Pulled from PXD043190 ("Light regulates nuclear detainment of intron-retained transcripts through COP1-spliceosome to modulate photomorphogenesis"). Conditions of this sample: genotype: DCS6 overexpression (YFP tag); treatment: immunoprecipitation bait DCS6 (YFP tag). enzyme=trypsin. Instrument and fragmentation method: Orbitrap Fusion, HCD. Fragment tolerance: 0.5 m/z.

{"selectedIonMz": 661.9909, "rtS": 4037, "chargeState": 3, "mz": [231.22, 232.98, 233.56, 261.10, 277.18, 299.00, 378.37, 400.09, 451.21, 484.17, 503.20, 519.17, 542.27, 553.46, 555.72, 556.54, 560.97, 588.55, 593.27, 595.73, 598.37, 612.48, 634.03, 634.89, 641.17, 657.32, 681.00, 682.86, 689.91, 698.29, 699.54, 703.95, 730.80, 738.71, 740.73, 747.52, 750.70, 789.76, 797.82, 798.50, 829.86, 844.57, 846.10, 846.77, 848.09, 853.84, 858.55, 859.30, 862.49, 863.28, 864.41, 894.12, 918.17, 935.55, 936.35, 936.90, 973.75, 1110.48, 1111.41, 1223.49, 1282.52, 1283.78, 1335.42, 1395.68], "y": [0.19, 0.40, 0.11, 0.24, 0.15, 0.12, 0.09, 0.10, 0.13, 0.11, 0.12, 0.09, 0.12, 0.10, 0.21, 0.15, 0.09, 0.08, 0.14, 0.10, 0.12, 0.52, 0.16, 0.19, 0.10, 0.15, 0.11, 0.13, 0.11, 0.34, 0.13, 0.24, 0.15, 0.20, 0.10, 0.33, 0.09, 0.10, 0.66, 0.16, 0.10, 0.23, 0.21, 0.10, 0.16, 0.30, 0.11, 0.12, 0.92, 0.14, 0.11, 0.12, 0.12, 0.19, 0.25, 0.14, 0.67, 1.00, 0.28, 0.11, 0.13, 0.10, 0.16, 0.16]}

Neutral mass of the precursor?
Multiplying (m/z − 1.00728) by 3 gives a neutral mass of 1982.951 Da.

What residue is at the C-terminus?
Arginine, symbol R.

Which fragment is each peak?
y(3) 451.21
y(4) 598.37
y(6) 858.55
y(7) 973.75
y(8) 1110.48
y(8)++ 555.72
y(9) 1223.49
y(9)++ 612.48
y(10)++ 641.17
y(11)++ 698.29
y(12)++ 747.52
y(13)++ 797.82
y(14)++ 862.49
y(15)++ 936.35
b(2) 261.10
a(2) 232.98
y(8) iso1 1111.41

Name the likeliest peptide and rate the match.
LFETVNGIHDEMFYLR
Estimated probability: 99%
Also possible: none

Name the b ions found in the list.
b2.

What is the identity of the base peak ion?
The annotation at m/z 1110.48 is y(8), which stands for the last 8 residues (HDEMFYLR), charge 1+.